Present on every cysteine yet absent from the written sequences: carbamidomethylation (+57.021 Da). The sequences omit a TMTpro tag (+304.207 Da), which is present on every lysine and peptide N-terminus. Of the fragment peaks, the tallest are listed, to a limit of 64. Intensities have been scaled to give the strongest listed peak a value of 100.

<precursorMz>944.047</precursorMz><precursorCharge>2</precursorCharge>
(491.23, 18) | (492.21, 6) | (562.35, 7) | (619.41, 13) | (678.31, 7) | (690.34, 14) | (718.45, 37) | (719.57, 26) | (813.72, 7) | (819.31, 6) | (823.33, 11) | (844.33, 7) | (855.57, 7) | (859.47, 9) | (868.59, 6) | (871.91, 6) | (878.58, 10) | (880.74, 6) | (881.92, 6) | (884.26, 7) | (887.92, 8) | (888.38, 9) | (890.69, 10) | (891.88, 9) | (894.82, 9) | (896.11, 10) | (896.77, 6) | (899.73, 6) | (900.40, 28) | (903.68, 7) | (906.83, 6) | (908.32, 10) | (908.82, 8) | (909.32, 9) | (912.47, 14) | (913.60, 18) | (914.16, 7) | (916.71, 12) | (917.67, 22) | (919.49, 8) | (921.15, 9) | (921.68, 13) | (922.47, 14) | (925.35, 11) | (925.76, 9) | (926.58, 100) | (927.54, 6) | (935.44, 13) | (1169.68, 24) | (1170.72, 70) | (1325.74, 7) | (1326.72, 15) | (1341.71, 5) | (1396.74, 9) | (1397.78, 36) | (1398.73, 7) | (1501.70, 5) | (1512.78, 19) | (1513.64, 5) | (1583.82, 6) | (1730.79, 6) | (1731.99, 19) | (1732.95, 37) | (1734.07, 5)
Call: ADAGVPTSAELLALVR
Estimated probability: 90%
Other contenders: nothing close
Modifications: only the fixed ones | Elemental formula: C77[13C]7H144N20[15N]2O26 | Calculated monoisotopic mass: 1886.0798 Da | Matched intensity: 16% | Source protein: Transcriptional regulator, TetR family (KY5_5335, A0A291QFW9) | Measured neutral mass: 1886.079 Da
Ions assigned:
ion	m/z
y7	813.72
y11	1169.68
y13	1325.74
y14	1396.74
b2	491.23
b3	562.35
b4	619.41
b5	718.45
b7	916.71
b2 iso1	492.21

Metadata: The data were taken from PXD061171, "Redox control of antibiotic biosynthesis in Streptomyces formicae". The sample derives from Streptomyces formicae. The sample: material: whole-cell biomass; medium: SFM agar; time: 5 days growth. Digested with trypsin. Fragmentation by CID; spectra measured on Orbitrap Eclipse. The fragment scans are low resolution (about ±0.5 m/z).